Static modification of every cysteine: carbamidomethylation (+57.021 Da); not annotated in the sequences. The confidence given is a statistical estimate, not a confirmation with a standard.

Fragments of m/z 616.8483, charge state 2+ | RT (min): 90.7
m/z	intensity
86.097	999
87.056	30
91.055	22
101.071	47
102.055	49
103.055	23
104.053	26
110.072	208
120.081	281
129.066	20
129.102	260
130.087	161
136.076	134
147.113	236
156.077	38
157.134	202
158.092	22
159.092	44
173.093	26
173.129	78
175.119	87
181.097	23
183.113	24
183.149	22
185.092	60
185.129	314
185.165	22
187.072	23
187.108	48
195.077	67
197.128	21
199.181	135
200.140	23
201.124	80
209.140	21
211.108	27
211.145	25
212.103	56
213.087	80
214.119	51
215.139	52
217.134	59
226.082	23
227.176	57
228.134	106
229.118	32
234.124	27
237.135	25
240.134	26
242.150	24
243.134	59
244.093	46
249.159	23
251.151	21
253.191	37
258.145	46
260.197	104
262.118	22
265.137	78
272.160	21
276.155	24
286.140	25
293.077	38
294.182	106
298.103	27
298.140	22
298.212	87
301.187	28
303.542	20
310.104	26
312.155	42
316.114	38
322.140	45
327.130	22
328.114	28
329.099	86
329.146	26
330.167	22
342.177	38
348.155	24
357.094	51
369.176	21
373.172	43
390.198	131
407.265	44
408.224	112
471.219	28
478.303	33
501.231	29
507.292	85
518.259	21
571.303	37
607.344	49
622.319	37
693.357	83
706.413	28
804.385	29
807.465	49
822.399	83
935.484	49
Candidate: LALLEADVNFK
Estimated probability: 0.99
Modifications: none
Calculated monoisotopic mass: 1231.6812 Da
Precursor mass error: +0.7 ppm
Explained intensity: 56%
Bonds covered: 9 of 10
Measured neutral mass: 1231.682 Da
Ions assigned:
L/I immonium: 86.097
N immonium: 87.056
E immonium: 102.055
F immonium: 120.081
y1-H2O: 129.102
y1-NH3: 130.087
y1: 147.113
a2: 157.134
b2: 185.129
int AD: 187.072
int LL-CO: 199.181
int VN: 214.119
int LE-CO: 215.139
int LL: 227.176
int NF-CO: 234.124
int LE: 243.134
int NF: 262.118
int ADV: 286.140
y2: 294.182
int EAD-H2O: 298.103
b3: 298.212
int EAD: 316.114
int DVN: 329.146
y3: 408.224
y4: 507.292
y5: 622.319
y6: 693.357
y7-H2O: 804.385
b8-H2O: 807.465
y7: 822.399
y8: 935.484
Further peaks fit a co-eluting peptide: NPDVTVEAFLK/2 at m/z 616.83, with b2 212.103, y2 260.197, b3 327.130, y3 407.265, y4 478.303, y5 607.344, y6 706.413

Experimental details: This one is from Staphylococcus aureus. Conditions of this sample: strain: SA191REV (sequence type 239); material: cells; medium: LB. The sample was digested using trypsin. The instrument was Q Exactive HF.